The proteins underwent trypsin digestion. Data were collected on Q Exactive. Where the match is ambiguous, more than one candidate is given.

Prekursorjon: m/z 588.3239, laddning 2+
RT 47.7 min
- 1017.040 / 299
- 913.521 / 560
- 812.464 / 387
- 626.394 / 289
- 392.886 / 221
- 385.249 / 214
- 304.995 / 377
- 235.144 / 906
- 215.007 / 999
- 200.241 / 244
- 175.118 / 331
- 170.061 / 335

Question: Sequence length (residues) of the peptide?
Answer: Length: 11 residues.

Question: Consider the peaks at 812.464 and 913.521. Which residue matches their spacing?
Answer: That is a gap of 101.057, so it matches threonine (T) (residue mass 101.048).

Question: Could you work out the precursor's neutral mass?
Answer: 1174.633 Da [(m/z − 1.00728) × 2].

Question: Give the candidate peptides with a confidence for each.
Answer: YVTDAGALLPR [99%]

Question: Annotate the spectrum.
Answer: a2+ (235.144) | y9+ (913.521) | y8+ (812.464) | y1+ (175.118) | y6+ (626.394) | y3+ (385.249)